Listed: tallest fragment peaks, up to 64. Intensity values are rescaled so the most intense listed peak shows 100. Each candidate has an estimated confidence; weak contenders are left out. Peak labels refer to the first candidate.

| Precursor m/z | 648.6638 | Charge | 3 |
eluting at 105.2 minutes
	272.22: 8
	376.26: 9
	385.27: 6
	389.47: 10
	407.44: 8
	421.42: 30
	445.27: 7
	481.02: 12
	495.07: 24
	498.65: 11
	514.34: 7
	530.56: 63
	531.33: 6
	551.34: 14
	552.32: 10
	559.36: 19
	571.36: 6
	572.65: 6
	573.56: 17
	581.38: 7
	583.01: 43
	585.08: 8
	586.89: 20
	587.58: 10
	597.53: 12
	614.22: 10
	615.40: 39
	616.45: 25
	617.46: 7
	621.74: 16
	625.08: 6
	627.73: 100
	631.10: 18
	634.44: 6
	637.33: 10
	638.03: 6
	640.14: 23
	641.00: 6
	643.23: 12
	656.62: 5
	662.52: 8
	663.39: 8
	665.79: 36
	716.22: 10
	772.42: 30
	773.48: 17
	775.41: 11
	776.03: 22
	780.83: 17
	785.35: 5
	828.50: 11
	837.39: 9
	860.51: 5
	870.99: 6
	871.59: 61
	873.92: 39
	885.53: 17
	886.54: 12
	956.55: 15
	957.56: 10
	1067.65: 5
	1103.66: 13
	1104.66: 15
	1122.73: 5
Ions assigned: y2+ = 272.22, y3+ = 385.27, y4+ = 514.34, y6+ = 772.42, y8+ = 956.55, y9+ = 1103.66, y11++ = 665.79, b3+ = 615.40, b5++ = 421.42, b6++ = 495.07, b7++ = 530.56, b8++ = 586.89, b10++ = 716.22, b11++ = 780.83, b12++ = 837.39, y13-H2O++ = 775.41, y7+ or b13++ = 885.53, y6+ iso1 = 773.48, y8+ iso1 = 957.56
Putative peptide: (+229.16)-M(+15.99)THPEFAIEEELPR
P(correct): 99%
Other candidates: none close
Chemical formula: C83[13C]4H135N20[15N]O27S
Calculated monoisotopic mass: 1942.9662 Da
Intensity explained: 36%
Protein: Plasma membrane calcium-transporting ATPase 4 (ATP2B4, P23634)
Taxon: Homo sapiens
Neutral mass: 1942.970 Da
Residues whose order the peaks leave open: M1-H3, P4-E5, P13-R14

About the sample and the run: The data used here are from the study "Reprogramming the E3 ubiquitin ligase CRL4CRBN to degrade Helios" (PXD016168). This sample is of Homo sapiens origin. Sample conditions: run type: fraction series; strain: Jurkat; material: cells; health: T-cell acute lymphoblastic leukemia cell line; time: 4 hours; tmt channels: vehicle (DMSO) x3, ALV1 1 µM, ALV2 1 µM; fraction: 13. Digest: trypsin. Mass spectrometer: Orbitrap Fusion Lumos. Fragmentation method: CID. Expect fragment mass errors of up to 0.5 m/z.